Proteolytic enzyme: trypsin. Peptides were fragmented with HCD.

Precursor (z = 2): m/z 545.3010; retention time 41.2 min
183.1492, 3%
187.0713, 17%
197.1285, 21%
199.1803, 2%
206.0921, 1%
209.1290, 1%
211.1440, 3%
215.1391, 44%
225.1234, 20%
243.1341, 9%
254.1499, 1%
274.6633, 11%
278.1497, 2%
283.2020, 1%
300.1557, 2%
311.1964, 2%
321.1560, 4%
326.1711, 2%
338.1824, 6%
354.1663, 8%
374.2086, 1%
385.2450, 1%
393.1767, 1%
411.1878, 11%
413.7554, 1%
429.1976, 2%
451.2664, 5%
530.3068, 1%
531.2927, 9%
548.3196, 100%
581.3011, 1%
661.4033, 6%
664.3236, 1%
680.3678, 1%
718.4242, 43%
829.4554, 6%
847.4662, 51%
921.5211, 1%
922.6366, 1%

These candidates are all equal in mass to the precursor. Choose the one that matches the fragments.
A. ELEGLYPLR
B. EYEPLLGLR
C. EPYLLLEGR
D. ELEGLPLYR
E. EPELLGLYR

(D)

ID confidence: 99%
Labelled peaks: int. LP-28 at 183.1492 | int. EG at 187.0713 | int. LP at 211.1440 | a2 at 215.1391 | b2-18 at 225.1234 | b2 at 243.1341 | y4^2 at 274.6633 | int. LEG at 300.1557 | y2-17 at 321.1560 | y2 at 338.1824 | b3-18 at 354.1663 | int. PLY at 374.2086 | b4-18 at 411.1878 | b4 at 429.1976 | y3 at 451.2664 | y4-18 at 530.3068 | y4-17 at 531.2927 | y4 at 548.3196 | y5 at 661.4033 | y6 at 718.4242 | y7-18 at 829.4554 | y7 at 847.4662